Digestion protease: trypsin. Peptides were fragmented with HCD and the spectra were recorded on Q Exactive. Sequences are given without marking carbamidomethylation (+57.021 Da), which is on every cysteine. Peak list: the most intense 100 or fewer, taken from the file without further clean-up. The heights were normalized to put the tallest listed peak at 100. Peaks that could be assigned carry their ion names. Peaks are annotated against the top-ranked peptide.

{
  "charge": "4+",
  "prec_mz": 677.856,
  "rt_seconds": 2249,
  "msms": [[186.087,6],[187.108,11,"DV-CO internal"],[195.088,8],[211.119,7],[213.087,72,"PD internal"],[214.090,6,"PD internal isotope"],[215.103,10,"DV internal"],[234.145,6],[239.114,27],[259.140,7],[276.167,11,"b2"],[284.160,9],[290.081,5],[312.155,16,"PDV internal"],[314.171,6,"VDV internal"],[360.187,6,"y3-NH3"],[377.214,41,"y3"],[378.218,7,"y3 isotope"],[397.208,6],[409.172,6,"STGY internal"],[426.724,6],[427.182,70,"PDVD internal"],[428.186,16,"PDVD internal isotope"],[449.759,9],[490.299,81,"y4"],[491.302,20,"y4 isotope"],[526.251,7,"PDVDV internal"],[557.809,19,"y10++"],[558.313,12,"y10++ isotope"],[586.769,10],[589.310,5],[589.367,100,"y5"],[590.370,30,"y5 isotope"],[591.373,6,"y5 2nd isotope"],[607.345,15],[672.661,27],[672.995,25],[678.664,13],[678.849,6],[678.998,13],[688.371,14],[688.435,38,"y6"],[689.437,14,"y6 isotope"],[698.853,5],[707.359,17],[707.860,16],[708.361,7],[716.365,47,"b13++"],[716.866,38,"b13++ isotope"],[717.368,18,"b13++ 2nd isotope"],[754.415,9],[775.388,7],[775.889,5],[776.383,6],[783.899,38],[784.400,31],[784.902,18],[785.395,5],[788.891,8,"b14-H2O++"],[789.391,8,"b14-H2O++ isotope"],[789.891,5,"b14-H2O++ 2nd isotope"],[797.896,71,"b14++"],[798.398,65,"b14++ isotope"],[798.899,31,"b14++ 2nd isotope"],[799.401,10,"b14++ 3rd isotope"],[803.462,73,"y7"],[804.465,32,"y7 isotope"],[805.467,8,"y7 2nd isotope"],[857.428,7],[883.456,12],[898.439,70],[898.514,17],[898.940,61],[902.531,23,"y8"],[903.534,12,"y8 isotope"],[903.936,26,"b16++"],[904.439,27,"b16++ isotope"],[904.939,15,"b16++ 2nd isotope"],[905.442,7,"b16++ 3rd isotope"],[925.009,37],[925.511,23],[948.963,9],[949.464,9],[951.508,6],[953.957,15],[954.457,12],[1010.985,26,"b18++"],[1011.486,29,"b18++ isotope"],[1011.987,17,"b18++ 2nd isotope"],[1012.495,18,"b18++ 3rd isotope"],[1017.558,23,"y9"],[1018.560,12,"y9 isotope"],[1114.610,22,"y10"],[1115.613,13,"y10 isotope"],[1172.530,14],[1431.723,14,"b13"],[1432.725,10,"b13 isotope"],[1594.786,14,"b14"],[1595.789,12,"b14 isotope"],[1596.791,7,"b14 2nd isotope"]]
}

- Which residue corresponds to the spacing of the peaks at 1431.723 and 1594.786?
  With a residue mass of 163.063, tyrosine (Y) matches the gap of 163.063.

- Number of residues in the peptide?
  It has 24 residues.

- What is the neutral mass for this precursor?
  The value is 2707.395 Da, the product of (m/z − 1.00728) and 4.

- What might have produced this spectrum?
  KFEAQRPELSSTGYPDVDVVLTTR (secure)

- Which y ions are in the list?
  y3, y4, y5, y6, y7, y8, y9 and y10.

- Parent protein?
  Hydrogenase, Fe-only (Cthe_0342, A3DCA1, Acetivibrio thermocellus), residues 360 to 383.

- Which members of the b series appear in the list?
  b2, b13, b14, b16 and b18.

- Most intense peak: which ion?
  m/z 589.367 corresponds to y5, i.e. the last 5 residues (VLTTR), charge 1+.